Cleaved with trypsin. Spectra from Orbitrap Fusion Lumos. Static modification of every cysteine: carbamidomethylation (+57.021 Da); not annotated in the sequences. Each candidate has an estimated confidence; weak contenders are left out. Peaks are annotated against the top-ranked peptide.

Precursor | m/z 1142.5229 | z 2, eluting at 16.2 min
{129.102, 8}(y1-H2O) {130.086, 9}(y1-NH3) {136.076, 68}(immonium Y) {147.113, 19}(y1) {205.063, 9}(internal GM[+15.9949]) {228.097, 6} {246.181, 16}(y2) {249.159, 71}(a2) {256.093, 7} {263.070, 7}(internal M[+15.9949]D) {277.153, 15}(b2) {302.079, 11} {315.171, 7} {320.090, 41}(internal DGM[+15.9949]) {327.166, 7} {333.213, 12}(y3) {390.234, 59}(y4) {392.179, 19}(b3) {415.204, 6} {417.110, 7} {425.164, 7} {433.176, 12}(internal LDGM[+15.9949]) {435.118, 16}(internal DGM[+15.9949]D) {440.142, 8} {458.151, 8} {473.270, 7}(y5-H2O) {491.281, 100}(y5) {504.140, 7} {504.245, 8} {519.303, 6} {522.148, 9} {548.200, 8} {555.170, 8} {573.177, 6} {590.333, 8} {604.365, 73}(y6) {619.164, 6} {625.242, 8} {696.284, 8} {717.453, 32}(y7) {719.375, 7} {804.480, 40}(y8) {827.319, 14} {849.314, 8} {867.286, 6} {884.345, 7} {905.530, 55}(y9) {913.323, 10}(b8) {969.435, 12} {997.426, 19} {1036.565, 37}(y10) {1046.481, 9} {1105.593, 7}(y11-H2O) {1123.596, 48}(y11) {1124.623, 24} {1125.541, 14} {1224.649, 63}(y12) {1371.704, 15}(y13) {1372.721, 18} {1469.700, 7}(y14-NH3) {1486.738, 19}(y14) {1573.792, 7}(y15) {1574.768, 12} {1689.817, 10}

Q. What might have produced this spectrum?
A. {"YLDGM[+15.9949]DSDFTSMTSLLTGSVK": 0.99}